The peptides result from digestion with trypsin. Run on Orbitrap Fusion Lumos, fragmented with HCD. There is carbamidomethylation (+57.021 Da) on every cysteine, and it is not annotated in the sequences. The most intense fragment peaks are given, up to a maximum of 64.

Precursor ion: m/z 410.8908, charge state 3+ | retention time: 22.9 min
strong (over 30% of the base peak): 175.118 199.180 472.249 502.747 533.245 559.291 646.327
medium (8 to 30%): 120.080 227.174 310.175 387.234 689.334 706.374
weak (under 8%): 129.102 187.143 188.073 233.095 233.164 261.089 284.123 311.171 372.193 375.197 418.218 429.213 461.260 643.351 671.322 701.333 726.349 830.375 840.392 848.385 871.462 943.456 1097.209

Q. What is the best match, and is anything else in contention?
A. ILFNRDPAER, near certain

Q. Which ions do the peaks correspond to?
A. 175.12 -> y1+ +R, 375.20 -> y3+ +AE, 472.25 -> y4+ +P, 372.19 -> y6++ +RD, 429.21 -> y7++ +N, 502.75 -> y8++ +F, 559.29 -> y9++ +L, 227.17 -> b2+ +IL, 726.35 -> y6-NH3+, 840.39 -> y7-NH3+, 199.18 -> a2+, 284.12 -> internal DPA, 418.22 -> internal FNR, 533.25 -> internal FNRD, 120.08 -> imm(F)

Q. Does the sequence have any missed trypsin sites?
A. Missed cleavages: 1; C-terminal to R5.

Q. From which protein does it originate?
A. UPF0182 protein MSMEG_1959/MSMEI_1915 (MSMEG_1959, A0QTT7), residues 569 to 578.

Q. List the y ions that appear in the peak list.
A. y1, y3, y4, y6, y7, y8 and y9.